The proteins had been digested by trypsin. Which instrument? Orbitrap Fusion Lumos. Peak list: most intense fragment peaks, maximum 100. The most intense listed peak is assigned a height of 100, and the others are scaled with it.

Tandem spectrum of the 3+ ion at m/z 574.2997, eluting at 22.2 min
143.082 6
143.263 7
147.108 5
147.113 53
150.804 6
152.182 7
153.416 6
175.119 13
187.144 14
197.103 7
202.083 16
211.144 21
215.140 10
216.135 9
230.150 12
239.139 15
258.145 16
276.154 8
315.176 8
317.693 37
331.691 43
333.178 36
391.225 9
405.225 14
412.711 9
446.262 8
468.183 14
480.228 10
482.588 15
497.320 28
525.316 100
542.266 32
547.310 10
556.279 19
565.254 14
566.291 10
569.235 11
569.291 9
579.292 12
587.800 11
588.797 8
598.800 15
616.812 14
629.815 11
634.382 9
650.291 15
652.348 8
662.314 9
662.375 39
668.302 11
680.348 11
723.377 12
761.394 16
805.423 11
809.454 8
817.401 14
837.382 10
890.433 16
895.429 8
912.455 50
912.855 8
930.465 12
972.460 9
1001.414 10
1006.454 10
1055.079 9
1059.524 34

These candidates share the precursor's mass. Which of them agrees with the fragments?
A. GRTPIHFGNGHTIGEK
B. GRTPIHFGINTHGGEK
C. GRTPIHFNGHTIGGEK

A, that is, GRTPIHFGNGHTIGEK. The b and y ions that match come to 15 for A, 13 for B and 13 for C.

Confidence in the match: 99%
Fragment assignments: y1 147.113; internal TI-CO 187.144; b2-NH3 197.103; internal PI 211.144; internal TI 215.140; y2-H2O 258.145; y2 276.154; b3 315.176; b6++ 331.691; y3 333.178; b7++ 405.225; y4 446.262; a5 497.320; b5 525.316; y5 547.310; b11++ 587.800; y11++ 598.800; b12-NH3++ 629.815; a6 634.382; b6 662.375; b14++ 723.377; y9-NH3 895.429; y9 912.455; y10 1059.524
Likely also present: SNEHTVWM[Oxidation]K, 2+, precursor 574.26. Ions: b2 202.083; b4 468.183; y3 480.228; b5 569.235; b6 668.302; y5 680.348; y6 817.401; b8 1001.414